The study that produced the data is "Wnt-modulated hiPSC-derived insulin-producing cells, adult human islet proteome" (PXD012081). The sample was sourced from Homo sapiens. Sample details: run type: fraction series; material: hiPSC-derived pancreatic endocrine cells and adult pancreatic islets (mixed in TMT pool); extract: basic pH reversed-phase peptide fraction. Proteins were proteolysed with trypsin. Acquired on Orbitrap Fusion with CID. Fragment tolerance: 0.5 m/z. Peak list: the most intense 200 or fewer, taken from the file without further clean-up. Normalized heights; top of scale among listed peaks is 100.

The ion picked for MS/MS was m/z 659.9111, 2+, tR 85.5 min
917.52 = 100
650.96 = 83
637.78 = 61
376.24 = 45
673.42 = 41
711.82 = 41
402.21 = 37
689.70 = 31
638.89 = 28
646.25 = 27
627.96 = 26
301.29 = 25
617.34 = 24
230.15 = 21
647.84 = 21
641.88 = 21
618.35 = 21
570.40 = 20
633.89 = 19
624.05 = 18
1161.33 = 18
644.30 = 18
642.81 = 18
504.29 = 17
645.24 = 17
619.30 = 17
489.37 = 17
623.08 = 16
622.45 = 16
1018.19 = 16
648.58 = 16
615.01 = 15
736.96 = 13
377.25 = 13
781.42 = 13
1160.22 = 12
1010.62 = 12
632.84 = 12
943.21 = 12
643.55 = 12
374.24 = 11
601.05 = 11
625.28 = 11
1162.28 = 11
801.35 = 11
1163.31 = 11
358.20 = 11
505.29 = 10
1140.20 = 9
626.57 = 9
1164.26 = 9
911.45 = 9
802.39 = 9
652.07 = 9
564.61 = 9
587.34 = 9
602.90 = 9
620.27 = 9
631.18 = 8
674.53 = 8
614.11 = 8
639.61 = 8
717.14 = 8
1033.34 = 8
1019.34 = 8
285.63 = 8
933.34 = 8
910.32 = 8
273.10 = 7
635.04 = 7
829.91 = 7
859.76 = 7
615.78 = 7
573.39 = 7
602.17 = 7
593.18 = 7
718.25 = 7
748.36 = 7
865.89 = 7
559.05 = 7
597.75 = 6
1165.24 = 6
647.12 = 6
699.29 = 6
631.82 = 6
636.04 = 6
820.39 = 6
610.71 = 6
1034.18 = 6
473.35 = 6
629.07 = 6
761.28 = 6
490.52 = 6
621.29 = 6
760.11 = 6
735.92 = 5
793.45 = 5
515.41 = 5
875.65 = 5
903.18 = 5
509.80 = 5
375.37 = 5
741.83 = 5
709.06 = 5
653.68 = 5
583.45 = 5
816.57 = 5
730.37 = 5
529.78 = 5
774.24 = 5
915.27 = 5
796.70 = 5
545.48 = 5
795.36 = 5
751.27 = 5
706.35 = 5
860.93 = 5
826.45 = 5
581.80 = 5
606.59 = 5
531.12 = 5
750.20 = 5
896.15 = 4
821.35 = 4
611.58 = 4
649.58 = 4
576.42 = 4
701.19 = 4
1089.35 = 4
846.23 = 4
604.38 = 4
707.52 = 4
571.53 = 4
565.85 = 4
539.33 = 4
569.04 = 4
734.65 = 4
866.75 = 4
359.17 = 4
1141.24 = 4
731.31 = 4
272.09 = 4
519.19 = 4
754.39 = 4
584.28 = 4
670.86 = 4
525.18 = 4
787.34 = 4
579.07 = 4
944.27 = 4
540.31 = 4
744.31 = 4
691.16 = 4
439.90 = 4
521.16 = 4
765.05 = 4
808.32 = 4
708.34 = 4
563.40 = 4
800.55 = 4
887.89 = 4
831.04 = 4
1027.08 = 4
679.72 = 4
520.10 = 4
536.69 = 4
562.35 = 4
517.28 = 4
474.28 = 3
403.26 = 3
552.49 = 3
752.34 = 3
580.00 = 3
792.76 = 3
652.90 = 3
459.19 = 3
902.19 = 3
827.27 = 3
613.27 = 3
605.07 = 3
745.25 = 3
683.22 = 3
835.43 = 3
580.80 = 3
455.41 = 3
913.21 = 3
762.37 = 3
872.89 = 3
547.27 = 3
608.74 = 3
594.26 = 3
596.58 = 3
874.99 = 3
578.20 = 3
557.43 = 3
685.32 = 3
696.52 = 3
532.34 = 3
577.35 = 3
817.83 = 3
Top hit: [TMT6plex]-ATPFPSLK[TMT6plex] - very high
PTMs: a TMT 6/10/11-plex tag on the N-terminus and a TMT 6/10/11-plex tag on K8
Theoretical neutral mass: 1317.8062 Da
Error: +1.1 ppm
Bond coverage: 6 of 7
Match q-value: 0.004
Protein match: MAP kinase-activating death domain protein (MADD, Q8WXG6)
Residues whose order the peaks leave open: P3-F4
Marked peaks: [(376.24, "y1+"), (489.37, "y2+"), (576.42, "y3+"), (673.42, "y4+"), (917.52, "y6+"), (301.29, "b1+"), (402.21, "b2+"), (646.25, "b4+"), (358.20, "y1-H2O+"), (374.24, "a2+"), (650.96, "precursor-H2O++"), (377.25, "y1+ isotope"), (403.26, "b2+ isotope"), (490.52, "y2+ isotope"), (647.12, "b4+ isotope"), (674.53, "y4+ isotope")]